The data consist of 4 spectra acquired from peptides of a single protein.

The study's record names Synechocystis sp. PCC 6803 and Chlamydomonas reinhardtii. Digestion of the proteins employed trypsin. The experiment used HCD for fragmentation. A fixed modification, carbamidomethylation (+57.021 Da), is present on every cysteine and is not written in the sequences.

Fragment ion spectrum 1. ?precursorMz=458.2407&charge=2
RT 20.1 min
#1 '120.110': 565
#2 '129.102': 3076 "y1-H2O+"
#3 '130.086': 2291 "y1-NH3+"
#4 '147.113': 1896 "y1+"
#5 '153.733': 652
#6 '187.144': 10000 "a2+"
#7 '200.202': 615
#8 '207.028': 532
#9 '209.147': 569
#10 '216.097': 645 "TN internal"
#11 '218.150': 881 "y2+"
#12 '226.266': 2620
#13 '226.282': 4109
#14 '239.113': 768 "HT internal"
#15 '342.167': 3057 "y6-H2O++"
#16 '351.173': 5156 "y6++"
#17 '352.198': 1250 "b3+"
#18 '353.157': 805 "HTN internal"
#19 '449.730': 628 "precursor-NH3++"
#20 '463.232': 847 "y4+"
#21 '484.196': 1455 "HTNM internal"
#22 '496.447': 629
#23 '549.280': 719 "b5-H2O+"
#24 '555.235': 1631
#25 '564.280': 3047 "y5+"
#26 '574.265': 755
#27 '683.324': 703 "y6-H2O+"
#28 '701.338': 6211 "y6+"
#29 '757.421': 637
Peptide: TIHTNMAK, almost certain

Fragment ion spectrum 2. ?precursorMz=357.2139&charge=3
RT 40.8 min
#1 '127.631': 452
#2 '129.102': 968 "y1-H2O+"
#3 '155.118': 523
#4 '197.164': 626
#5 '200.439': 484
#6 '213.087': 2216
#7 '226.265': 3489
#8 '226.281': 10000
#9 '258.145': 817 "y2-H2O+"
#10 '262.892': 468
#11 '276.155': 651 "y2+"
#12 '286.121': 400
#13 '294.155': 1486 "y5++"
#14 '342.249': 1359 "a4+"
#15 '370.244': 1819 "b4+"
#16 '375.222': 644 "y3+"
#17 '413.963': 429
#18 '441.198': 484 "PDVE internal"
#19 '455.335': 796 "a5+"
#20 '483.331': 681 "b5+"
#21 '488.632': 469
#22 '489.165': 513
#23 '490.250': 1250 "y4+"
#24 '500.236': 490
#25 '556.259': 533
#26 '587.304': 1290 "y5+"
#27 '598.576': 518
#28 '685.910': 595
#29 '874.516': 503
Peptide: KIGALPDVEK, almost certain

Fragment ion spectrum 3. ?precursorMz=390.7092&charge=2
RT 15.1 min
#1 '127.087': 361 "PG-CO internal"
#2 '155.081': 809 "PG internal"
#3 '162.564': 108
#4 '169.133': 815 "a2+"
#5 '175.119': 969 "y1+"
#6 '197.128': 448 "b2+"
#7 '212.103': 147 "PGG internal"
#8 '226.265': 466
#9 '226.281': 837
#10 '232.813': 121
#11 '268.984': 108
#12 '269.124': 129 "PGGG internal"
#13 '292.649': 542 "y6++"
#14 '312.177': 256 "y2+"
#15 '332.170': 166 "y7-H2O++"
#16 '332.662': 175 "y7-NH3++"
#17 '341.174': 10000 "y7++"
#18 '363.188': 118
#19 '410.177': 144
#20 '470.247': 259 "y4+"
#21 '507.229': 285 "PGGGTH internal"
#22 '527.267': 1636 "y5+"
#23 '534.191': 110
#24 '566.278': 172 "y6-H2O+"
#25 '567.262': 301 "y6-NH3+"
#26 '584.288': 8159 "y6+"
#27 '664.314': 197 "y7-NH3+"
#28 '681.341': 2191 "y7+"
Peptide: VPGGGTHR, almost certain

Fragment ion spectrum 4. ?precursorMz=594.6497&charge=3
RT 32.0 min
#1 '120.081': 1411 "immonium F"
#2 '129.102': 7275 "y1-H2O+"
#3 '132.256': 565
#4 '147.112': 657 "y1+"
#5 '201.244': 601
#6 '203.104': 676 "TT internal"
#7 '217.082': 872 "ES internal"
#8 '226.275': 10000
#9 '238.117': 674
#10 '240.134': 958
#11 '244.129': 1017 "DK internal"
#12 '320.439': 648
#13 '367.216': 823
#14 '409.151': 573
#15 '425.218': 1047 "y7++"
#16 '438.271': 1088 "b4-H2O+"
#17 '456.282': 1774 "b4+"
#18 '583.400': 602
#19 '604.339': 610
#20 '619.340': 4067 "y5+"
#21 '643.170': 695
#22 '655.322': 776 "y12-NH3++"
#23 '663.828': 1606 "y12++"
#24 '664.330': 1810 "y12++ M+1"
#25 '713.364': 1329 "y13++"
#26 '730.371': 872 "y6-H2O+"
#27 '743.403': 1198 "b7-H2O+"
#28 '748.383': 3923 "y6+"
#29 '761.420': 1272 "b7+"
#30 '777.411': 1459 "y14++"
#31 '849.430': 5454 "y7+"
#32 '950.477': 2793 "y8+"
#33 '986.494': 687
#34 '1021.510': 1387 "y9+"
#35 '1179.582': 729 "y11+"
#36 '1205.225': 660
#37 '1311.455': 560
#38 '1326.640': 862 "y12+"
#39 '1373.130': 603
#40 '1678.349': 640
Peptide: LDKVFGTATTESEQKK, almost certain

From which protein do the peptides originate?
Large ribosomal subunit protein uL4 C-terminal domain-containing protein (CHLRE_09g397697v5, A8J0I0, Chlamydomonas reinhardtii).

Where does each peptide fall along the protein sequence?
TIHTNMAK (39-46), VPGGGTHR (79-86), KIGALPDVEK (173-182), LDKVFGTATTESEQKK (260-275).

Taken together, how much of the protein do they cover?
10% of the protein: 42 of 410 residues.